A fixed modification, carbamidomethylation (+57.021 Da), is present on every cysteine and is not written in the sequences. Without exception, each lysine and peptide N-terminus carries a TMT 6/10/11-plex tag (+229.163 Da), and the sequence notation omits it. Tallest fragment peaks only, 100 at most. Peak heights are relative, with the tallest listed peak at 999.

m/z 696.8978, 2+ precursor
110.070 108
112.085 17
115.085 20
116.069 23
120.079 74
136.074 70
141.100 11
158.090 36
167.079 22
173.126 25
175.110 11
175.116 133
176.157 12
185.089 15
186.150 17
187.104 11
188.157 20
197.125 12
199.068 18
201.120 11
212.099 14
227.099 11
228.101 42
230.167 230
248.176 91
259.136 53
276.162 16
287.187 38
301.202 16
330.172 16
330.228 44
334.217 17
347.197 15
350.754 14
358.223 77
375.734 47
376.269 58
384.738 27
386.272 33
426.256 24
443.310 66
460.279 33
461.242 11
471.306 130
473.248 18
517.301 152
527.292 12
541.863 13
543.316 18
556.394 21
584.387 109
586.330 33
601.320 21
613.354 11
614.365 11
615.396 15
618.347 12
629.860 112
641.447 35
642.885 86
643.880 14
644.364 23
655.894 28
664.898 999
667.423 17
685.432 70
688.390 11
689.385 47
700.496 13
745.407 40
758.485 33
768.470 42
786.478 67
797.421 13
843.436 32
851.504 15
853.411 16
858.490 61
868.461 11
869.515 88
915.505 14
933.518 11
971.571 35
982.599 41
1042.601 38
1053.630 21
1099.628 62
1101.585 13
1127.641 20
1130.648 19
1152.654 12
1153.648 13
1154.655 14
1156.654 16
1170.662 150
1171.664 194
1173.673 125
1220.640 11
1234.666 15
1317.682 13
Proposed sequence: GAILTTM(ox)LATR (99%)
PTMs: oxidation on M7
Calculated mass: 1391.8009 Da
Precursor mass error: -14.3 ppm
Observed mass: 1391.781 Da
Order not shown by the fragments: none
Ion assignments:
ion	m/z
y1	175.116
y2	276.162
y3	347.197
y4	460.279
b1	287.187
b2	358.223
b3	471.306
b4	584.387
b5	685.432
b6	786.478
b7	933.518
y1-NH3	158.090
y2-NH3	259.136
y3-NH3	330.172
y5-CH4SO	543.316
y6-CH4SO	644.364
y7-CH4SO	745.407
y8-CH4SO	858.490
y9-CH4SO	971.571
b5-H2O	667.423
b6-H2O	768.470
b7-CH4SO	869.515
b7-H2O	915.505
b8-CH4SO	982.599
b9-CH4SO	1053.630
b9-H2O	1099.628
a2	330.228
a3	443.310
a4	556.394
a6	758.485
p-CH4SO 2+	664.898
p-NH3 2+	688.390
immonium R-NH3	112.085
tag ion	230.167

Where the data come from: Species: Mus musculus. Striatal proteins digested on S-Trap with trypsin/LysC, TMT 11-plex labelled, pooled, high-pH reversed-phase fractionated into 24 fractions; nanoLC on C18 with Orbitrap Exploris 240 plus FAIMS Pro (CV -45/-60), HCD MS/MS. The sample: run type: fraction series; material: striatum; mixed conditions: vehicle + L-dopa and sitagliptin + L-dopa; fraction: fraction 11. Proteolysis was carried out with trypsin. Recorded with HCD fragmentation (instrument: Orbitrap Exploris 240).